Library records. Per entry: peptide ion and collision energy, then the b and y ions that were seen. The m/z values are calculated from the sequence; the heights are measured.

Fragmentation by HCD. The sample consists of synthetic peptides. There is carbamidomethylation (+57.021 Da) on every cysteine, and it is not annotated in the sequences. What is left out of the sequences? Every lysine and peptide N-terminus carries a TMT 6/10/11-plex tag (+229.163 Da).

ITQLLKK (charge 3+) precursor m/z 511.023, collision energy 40
343.254 / 63 [b1]
367.270 / 10 [y2++]
376.276 / 76 [y1]
423.812 / 16 [y3++]
444.302 / 27 [b2]
480.355 / 22 [y4++]
544.384 / 26 [y5++]
572.361 / 43 [b3]
578.397 / 26 [b6++]
594.908 / 100 [y6++]
685.445 / 39 [b4]
733.534 / 17 [y2]
798.529 / 28 [b5]
846.618 / 19 [y3]
959.702 / 14 [y4]
1087.760 / 4 [y5]
1188.808 / 6 [y6]

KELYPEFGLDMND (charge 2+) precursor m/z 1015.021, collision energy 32
248.088 / 20 [y2]
379.128 / 7 [y3]
494.155 / 2 [y4]
587.428 / 11 [b1]
609.860 / 51 [b6++]
664.261 / 1 [y6]
683.395 / 27 [b7++]
711.905 / 53 [b8++]
716.471 / 18 [b2]
768.447 / 17 [b9++]
811.329 / 3 [y7]
825.961 / 100 [b10++]
829.555 / 26 [b3]
891.481 / 7 [b11++]
948.503 / 6 [b12++]
992.618 / 42 [b4]
1037.424 / 7 [y9]
1200.488 / 1 [y10]
1218.714 / 10 [b6]
1365.782 / 4 [b7]
1422.803 / 4 [b8]
1535.887 / 2 [b9]
1650.914 / 2 [b10]

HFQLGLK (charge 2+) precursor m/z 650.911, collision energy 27
367.229 / 100 [b1]
376.276 / 65 [y1]
489.360 / 8 [y2]
514.298 / 42 [b2]
546.381 / 70 [y3]
659.465 / 41 [y4]
755.440 / 34 [b4]
787.524 / 44 [y5]
812.462 / 10 [b5]
925.546 / 18 [b6]
934.592 / 72 [y6]

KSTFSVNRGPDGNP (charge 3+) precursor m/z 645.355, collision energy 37
116.071 / 100 [y1]
230.114 / 9 [y2]
294.218 / 24 [b1++]
337.734 / 21 [b2++]
388.258 / 35 [b3++]
461.792 / 29 [b4++]
499.215 / 6 [y5]
505.308 / 38 [b5++]
554.842 / 32 [b6++]
556.236 / 6 [y6]
587.428 / 9 [b1]
611.863 / 38 [b7++]
689.914 / 18 [b8++]
824.465 / 32 [b11++]
826.380 / 12 [y8]
852.975 / 24 [b12++]
909.997 / 44 [b13++]
925.449 / 9 [y9]
1009.608 / 6 [b5]
1012.481 / 12 [y10]
1159.549 / 9 [y11]
1347.629 / 6 [y13]

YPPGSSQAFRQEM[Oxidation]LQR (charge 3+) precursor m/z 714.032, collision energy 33
175.119 / 36 [y1]
393.234 / 100 [b1]
562.287 / 9 [y8++]
789.399 / 18 [b12++]
874.431 / 45 [y15++]

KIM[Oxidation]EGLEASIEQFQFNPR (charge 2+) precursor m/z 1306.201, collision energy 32
175.119 / 16 [y1]
272.172 / 45 [y2]
386.215 / 19 [y3]
533.283 / 12 [y4]
587.428 / 100 [b1]
661.342 / 17 [y5]
700.512 / 45 [b2]
808.410 / 19 [y6]
847.548 / 10 [b3]
902.500 / 16 [b12++]
936.469 / 60 [y7]
976.034 / 10 [b13++]
976.590 / 27 [b4]
1040.063 / 7 [b14++]
1065.511 / 19 [y8]
1146.696 / 12 [b6]
1170.619 / 17 [b16++]
1178.595 / 20 [y9]
1219.146 / 10 [b17++]
1336.664 / 56 [y11]
1346.775 / 14 [b8]
1465.707 / 27 [y12]
1635.812 / 41 [y14]
1675.934 / 10 [b11]
1764.855 / 10 [y15]

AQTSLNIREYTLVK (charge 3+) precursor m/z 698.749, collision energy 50
301.207 / 85 [b1]
376.276 / 93 [y1]
429.266 / 71 [b2]
475.344 / 48 [y2]
530.314 / 55 [b3]
557.333 / 5 [b8++]
588.428 / 22 [y3]
617.346 / 100 [b4]
621.854 / 1 [b9++]
689.476 / 14 [y4]
730.430 / 43 [b5]
753.909 / 1 [b11++]
810.451 / 1 [b12++]
844.473 / 66 [b6]
852.539 / 6 [y5]
957.557 / 12 [b7]
981.582 / 6 [y6]

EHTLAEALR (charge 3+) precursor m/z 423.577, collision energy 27
175.119 / 9 [y1]
248.639 / 24 [b2++]
288.203 / 3 [y2]
299.163 / 52 [b3++]
336.706 / 2 [y6++]
355.705 / 12 [b4++]
359.213 / 5 [b1]
359.240 / 12 [y3]
387.229 / 1 [y7++]
391.224 / 10 [b5++]
455.745 / 6 [b6++]
488.283 / 34 [y4]
491.264 / 3 [b7++]
496.272 / 37 [b2]
559.320 / 100 [y5]
597.319 / 17 [b3]
672.404 / 29 [y6]
710.403 / 2 [b4]
773.452 / 6 [y7]